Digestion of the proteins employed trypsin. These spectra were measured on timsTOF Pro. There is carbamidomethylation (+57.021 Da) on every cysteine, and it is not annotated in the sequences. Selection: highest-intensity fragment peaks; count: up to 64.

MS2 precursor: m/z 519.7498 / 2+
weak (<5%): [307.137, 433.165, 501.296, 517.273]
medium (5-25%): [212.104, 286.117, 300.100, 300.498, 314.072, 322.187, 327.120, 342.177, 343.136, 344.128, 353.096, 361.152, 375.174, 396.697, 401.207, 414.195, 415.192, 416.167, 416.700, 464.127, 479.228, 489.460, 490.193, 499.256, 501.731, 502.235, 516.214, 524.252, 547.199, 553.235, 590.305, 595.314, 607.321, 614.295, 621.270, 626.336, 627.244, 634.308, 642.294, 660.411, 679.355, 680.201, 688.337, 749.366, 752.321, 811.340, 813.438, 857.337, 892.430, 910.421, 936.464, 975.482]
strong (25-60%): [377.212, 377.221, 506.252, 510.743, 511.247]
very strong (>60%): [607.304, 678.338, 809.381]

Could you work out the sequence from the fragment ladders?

Since the precursor at m/z 519.7498 has charge 2+, its neutral mass is 1037.485 Da.

Reading the y ions from the C-terminus, with water plus a proton (19.018) as the start:
y(n) 377.212: +358.194 = a gap (residues unknown)
y(n) 506.252: +129.040 = E
y(n) 607.304: +101.052 = T
y(n) 678.338: +71.034 = A
y(n) 809.381: +131.043 = M
y(n) 910.421: +101.040 = T
From the end of the y ladder to the whole peptide (MH+): 128.07 = Q

What the steps support is QTMATE[358.194 Da]; they leave the rest open.

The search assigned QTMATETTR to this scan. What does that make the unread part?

Gap 358.194 -> TTR (358.196)
Whole peptide: calculated 1037.481 Da, measured 1037.485.

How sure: 99%
Labelled peaks:
ion	m/z
b2-H2O	212.104
b3-H2O	343.136
b3-NH3	344.128
b3	361.152
y3	377.212
y4	506.252
parent-H2O++	510.743
parent-H2O++ isotope	511.247
b5-NH3	516.214
y5	607.304
y6	678.338
y7	809.381
y8-H2O	892.430
y8	910.421